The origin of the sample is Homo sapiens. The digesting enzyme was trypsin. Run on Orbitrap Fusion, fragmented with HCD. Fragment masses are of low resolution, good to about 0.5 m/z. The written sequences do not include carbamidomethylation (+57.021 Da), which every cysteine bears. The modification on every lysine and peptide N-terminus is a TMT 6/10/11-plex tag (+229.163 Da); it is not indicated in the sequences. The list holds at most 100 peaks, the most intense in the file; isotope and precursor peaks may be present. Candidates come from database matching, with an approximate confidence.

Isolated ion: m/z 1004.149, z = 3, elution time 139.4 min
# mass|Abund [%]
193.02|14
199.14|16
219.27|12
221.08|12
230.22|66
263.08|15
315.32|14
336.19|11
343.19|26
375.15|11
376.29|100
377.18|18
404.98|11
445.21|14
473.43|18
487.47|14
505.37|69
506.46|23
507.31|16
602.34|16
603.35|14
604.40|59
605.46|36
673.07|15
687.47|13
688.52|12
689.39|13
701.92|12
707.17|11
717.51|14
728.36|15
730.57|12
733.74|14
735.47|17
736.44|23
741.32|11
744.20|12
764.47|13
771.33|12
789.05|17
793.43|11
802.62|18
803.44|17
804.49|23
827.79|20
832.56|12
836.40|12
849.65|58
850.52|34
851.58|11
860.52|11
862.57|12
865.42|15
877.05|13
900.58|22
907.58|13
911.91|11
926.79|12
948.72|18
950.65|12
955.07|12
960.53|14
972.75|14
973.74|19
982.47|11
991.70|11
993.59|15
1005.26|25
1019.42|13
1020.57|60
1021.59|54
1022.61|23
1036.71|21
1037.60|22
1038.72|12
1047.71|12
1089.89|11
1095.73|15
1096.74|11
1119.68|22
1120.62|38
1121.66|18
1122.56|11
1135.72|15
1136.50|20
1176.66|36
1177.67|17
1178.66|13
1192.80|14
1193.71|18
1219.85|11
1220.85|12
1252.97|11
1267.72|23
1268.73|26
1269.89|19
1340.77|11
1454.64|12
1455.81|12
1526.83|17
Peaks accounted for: y1 = 376.29, y2 = 505.37, y3 = 604.40, y4 = 735.47, y5 = 849.65, y6 = 948.72, y7 = 1095.73, y9 = 1267.72, b3 = 602.34, b4 = 689.39, b5 = 804.49, b7 = 1020.57, b8 = 1119.68, b9 = 1176.66, b11 = 1454.64, y4-H2O = 717.51, y5-NH3 = 832.56, y8-NH3 = 1193.71, a1 = 315.32, y1 13C = 377.18, y2 13C = 506.46, y5 13C = 850.52, y7 13C = 1096.74, b9 13C = 1177.67, b11 13C = 1455.81
Top candidate: IMQSS[Formyl]SEVGYDAM[Oxidation]AGDFVNMVEK
Chance of being right: 0.55
Other contenders: IMQS[Formyl]SSEVGYDAM[Oxidation]AGDFVNMVEK (prob. 0.25); IMQSSS[Formyl]EVGYDAM[Oxidation]AGDFVNMVEK (prob. 0.05)
The fragments leave the site open.
Protein's organism: Homo sapiens